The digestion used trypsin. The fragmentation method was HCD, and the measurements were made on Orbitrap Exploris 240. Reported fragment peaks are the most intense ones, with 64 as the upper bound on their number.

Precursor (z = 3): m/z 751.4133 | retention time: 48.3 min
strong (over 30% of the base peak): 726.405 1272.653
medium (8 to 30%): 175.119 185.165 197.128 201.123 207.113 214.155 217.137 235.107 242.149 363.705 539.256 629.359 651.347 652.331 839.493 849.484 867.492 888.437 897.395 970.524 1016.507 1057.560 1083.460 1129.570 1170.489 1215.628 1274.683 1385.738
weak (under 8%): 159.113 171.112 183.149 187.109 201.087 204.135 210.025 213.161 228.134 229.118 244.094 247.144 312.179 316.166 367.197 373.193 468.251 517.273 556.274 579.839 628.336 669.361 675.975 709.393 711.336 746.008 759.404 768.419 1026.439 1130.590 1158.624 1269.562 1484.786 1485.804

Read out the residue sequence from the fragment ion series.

The precursor at m/z 751.4133 with charge 3+ has a neutral mass of 2251.218 Da.

y series read C-terminus first; origin at water plus a proton (19.018):
y1 175.119: +156.101 = R
y2 312.179: +137.060 = H
y(n) 629.359: +317.180 = an unread stretch
y(n) 726.405: +97.046 = P
y(n) 839.493: +113.088 = L/I
y(n) 970.524: +131.031 = M
y(n) 1057.560: +87.036 = S
y(n) 1158.624: +101.064 = T
y(n) 1215.628: +57.004 = G
y(n) 1272.653: +57.025 = G
y(n) 1385.738: +113.085 = L/I
Going from the last y ion to the whole peptide (MH+): 866.49 = an unread stretch

The b-ion series, read from the N-terminus, with a start of 1.007 (one proton):
b2 242.149: +241.142 = possibly L/I + Q
b(n) 556.274: +314.125 = possibly Q + W
b(n) 669.361: +113.087 = L/I
b(n) 768.419: +99.058 = V
b(n) 867.492: +99.073 = V

Sequence with mass gaps: {241.142}{314.125}LVVLGGTSMLP{317.180}HR. Any L could be I.

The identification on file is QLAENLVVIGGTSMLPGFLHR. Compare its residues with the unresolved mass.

Gap 241.142 -> QL (241.143)
Gap 314.125 -> AEN (314.123)
Gap 317.180 -> GFL (317.174)
Its calculated mass is 2251.215 Da, and the precursor gives 2251.218.

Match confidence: 0.99
Explained peaks:
  175.119 y1
  312.179 y2
  629.359 y5
  726.405 y6
  363.705 y6++
  839.493 y7
  970.524 y8
  1057.560 y9
  1158.624 y10
  1215.628 y11
  1272.653 y12
  1385.738 y13
  1484.786 y14
  242.149 b2
  556.274 b5
  669.361 b6
  768.419 b7
  867.492 b8
  651.347 b6-H2O
  652.331 b6-NH3
  849.484 b8-H2O
  214.155 a2
  171.112 int IG
  185.165 int LV-CO
  201.087 int AE
  213.161 int LV
  228.134 int NL
  244.094 int EN